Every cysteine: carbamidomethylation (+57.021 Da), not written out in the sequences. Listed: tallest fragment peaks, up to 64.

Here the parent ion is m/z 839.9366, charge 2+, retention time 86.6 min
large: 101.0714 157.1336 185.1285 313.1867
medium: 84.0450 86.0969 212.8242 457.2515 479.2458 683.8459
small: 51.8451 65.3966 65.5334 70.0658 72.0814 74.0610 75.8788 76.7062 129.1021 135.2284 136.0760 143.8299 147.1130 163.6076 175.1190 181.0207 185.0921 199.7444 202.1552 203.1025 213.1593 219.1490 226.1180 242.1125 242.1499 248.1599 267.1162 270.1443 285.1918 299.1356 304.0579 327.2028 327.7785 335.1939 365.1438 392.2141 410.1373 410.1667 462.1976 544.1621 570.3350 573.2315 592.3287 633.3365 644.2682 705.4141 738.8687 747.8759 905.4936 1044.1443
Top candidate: AIQPSNYAELLSGSTK - confident
Calculated monoisotopic mass: 1677.8574 Da
Precursor error: +0.8 ppm
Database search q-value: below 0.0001
Observed mass: 1677.859 Da
Order taken from the database: A1-I2, P4-Y7, A8-E9
Fragment matches:
- 70.0658: Imm-P
- 74.0610: Imm-T
- 84.0450: Imm-E-H2O
- 86.0969: Imm-L/I
- 101.0714: Imm-Q
- 129.1021: y1-H2O
- 136.0760: Imm-Y
- 147.1130: y1
- 157.1336: a2
- 185.0921: int PS
- 185.1285: b2
- 226.1180: int QP
- 242.1499: int IQ
- 248.1599: y2
- 285.1918: a3
- 299.1356: int PSN
- 313.1867: b3
- 335.1939: y3
- 365.1438: int SNY
- 392.2141: y4
- 462.1976: int PSNY
- 479.2458: y5
- 592.3287: y6
- 683.8459: y13++
- 705.4141: y7
- 738.8687: y14-H2O++
- 747.8759: y14++
- 905.4936: y9

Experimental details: The sample is from Cryptococcus neoformans VNI. The sample: strain: clinical isolate 2807 (VNI); material: cytoplasmic protein extract of yeast cells; medium: minimal medium. Digestion enzyme: trypsin. Measured on Q Exactive HF.